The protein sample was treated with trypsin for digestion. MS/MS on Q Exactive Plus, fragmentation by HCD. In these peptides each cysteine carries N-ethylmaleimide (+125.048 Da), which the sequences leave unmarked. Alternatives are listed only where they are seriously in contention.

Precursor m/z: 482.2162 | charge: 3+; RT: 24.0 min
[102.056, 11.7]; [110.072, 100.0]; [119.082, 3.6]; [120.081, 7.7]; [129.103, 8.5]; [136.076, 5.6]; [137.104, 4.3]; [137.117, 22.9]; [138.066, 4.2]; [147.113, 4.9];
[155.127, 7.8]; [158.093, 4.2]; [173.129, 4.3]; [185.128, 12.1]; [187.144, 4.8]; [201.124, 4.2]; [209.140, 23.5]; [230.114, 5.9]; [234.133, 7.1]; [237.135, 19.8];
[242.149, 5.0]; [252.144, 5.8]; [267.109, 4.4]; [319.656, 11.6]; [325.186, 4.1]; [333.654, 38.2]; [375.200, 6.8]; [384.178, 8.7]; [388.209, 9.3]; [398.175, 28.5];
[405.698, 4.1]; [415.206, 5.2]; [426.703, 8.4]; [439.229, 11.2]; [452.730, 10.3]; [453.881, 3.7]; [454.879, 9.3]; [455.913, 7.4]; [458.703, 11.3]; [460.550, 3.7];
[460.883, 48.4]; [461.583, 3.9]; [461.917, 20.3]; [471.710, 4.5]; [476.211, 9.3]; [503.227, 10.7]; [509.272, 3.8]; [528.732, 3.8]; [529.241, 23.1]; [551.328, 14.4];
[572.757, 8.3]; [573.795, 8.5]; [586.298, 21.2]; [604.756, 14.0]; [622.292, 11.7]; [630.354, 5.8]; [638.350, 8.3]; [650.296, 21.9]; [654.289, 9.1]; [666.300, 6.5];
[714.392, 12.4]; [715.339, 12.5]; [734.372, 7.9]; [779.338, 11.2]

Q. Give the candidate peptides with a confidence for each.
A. HVYEHEFNM[Oxidation]GR[Label:13C(6)15N(4)], 99%

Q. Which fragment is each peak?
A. 102.056: immonium E; 110.072: immonium H; 120.081: immonium F; 136.076: immonium Y; 185.128: y1; 209.140: a2; 237.135: b2; 242.149: y2; 267.109: internal-EH; 325.186: y3-CH4SO; 333.654: b5^2; 398.175: b6^2; 426.703: y7-CH4SO^2; 439.229: y4-CH4SO; 458.703: y7^2; 460.883: prec-CH4SO^3; 471.710: b7^2; 476.211: prec-H2O^3; 503.227: y4; 528.732: b8^2; 529.241: b4; 572.757: y9-CH4SO^2; 586.298: y5-CH4SO; 604.756: y9^2; 622.292: y10-CH4SO^2; 650.296: y5; 654.289: y10^2; 666.300: b5; 715.339: y6-CH4SO; 779.338: y6

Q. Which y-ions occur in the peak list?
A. y1, y2, y4, y5, y6, y7, y9 and y10.

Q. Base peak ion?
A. m/z 110.072: immonium H, the immonium ion of histidine.